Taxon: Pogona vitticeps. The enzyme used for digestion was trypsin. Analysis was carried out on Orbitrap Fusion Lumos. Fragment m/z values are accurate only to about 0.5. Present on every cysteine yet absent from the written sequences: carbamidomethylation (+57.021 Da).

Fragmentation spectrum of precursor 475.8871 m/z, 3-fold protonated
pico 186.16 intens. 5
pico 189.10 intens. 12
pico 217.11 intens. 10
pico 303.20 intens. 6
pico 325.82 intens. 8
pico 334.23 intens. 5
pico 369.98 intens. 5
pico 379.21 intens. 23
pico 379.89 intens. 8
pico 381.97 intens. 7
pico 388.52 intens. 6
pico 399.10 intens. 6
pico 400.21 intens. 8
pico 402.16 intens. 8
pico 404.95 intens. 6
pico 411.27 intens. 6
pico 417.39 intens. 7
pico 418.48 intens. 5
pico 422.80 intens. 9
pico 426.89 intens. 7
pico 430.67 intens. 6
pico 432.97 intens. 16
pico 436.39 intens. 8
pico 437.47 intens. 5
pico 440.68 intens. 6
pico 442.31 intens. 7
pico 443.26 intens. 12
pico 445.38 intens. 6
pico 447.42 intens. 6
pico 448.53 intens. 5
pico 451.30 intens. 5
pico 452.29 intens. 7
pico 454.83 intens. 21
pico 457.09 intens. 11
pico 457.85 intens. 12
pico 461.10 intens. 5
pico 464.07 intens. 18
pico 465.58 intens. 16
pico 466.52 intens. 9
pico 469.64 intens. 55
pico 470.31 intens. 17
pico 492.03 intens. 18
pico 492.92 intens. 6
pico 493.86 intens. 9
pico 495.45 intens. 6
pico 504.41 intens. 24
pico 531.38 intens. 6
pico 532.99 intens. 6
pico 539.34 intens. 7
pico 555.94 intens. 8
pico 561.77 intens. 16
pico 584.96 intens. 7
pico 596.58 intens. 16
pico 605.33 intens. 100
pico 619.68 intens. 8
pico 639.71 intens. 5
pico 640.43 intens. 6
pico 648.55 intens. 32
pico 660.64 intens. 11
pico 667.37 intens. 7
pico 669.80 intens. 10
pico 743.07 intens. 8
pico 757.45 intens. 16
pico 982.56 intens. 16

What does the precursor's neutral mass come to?
The expression (m/z − 1.00728) × 3 evaluates to 1424.639 Da.

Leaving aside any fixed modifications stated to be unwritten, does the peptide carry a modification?
No reportable modification.

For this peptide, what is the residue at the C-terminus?
Arginine, i.e. R.

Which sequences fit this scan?
SESDVSSEHHRR
Probability correct: 99%

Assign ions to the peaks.
ion	m/z
y7++	454.83
y8++	504.41
y9++	561.77
y11++	669.80
b2	217.11
y3-NH3	451.30
a2	189.10
y4 or y10++	605.33

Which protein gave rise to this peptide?
Serine/threonine-protein kinase BRSK1 (BRSK1, A0A6J0TJ53), residues 679 to 690.